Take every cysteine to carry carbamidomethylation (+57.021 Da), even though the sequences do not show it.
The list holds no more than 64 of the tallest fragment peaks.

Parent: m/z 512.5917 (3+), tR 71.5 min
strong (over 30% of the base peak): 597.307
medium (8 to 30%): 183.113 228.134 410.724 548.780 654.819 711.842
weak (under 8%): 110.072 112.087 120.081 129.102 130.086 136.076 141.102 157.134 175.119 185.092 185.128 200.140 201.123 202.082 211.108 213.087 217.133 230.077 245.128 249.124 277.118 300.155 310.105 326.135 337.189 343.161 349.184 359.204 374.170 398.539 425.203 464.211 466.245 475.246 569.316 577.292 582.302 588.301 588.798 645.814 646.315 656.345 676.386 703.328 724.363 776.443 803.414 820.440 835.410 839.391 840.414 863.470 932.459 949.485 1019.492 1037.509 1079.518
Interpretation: LNDPFEFSARPSR, 0.99
Chemical formula: C68H102N20O21 | Calculated monoisotopic mass: 1534.7528 Da | Error: +0.3 ppm | Share of listed intensity explained: 81% | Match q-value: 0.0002 | Taxon: Tenebrio molitor | Measured neutral mass: 1534.753 Da
Explained peaks:
imm. R-NH3	112.087
imm. F	120.081
y1+	175.119
internal PS	185.092
a2+	200.140
internal ND-CO	202.082
b2-NH3+	211.108
internal DP	213.087
internal PF-CO	217.133
b2+	228.134
internal ND	230.077
internal PF	245.128
internal FE-CO	249.124
internal FE	277.118
b3-NH3+	326.135
y6++	337.189
b3+	343.161
y3+	359.204
internal PFE	374.170
y10+++	398.539
y7++	410.724
y8-H2O++	466.245
y8++	475.246
y9++	548.780
y5-NH3+	569.316
y10-H2O++	588.301
y10-NH3++	588.798
y10++	597.307
y11-H2O++	645.814
y11-H2O++ M+1	646.315
y11++	654.819
y6-NH3+	656.345
y12-NH3++	703.328
y12++	711.842
y7-NH3+	803.414
y7+	820.440
y8-NH3+	932.459
y8+	949.485
y9-NH3+	1079.518

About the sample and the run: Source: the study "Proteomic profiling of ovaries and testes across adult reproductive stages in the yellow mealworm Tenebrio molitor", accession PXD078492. Species sampled: Tenebrio molitor. Sample conditions: material: ovary; time: 1 days post-eclosion. Protease: trypsin. Note that the data were acquired on Q Exactive HF with HCD fragmentation.